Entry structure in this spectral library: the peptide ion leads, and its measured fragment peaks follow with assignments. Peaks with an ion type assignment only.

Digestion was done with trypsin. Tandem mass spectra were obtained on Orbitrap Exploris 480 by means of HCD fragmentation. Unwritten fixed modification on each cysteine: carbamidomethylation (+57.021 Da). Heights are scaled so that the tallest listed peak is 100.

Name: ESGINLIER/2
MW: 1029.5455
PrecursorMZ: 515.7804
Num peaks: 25
143.118 40 int GI-CO
171.113 7 int GI
175.119 31 y1
189.087 12 a2
199.071 13 b2-H2O
200.139 7 int IN-CO
217.082 6 b2
228.135 19 int IN
256.093 7 b3-H2O
274.104 8 b3
285.156 5 int GIN
287.135 5 y2-NH3
304.162 22 y2
341.217 4 int INL
369.177 8 b4-H2O
400.219 4 y3-NH3
417.245 38 y3
483.221 4 b5-H2O
530.329 38 y4
596.304 6 b6-H2O
627.345 22 y5-NH3
644.372 100 y5
757.456 9 y6
814.477 33 y7
901.514 9 y8
Reliability: secure

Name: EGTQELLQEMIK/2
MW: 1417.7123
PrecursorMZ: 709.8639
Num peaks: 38
129.102 38 y1-H2O
130.086 30 y1-NH3
147.113 59 y1
159.076 11 a2
169.061 23 b2-H2O
187.071 19 b2
212.103 18 int TQ-H2O
230.114 33 int TQ
242.150 18 int LQ
258.109 33 int QE
260.197 29 y2
269.125 45 int GTQ-H2O
270.109 26 b3-H2O
287.135 25 int GTQ
288.119 15 b3
359.156 10 int TQE
371.193 25 int QEL
389.149 16 int QEM
391.237 31 y3
398.167 32 b4-H2O
416.177 9 b4
484.277 16 int QELL
502.233 18 int LQEM
502.270 9 y4-H2O
520.280 44 y4
527.209 46 b5-H2O
545.220 9 b5
557.303 19 y9-H2O 2+
630.328 14 y5-H2O
631.313 26 y5-NH3
640.293 15 b6-H2O
648.338 60 y5
761.422 100 y6
874.506 86 y7
985.538 15 y8-H2O
1003.549 76 y8
1114.582 23 y9-NH3
1131.611 16 y9
Reliability: secure

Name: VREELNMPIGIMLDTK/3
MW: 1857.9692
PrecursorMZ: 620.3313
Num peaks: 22
120.081 64 b2-NH3 2+
129.102 46 y1-H2O
130.086 14 y1-NH3
147.113 24 y1
248.161 22 y2
249.124 12 b4-NH3 2+
268.166 9 int PIG
360.158 10 int MLD
363.187 8 y3
461.207 14 int MLDT
476.273 10 y4
494.282 9 y9 2+
514.262 11 b4
607.311 19 y5
627.347 15 b5
713.399 9 a6
741.389 100 b6
777.417 69 y7
844.434 40 a7
872.429 53 b7
890.503 18 y8
987.554 38 y9
Reliability: secure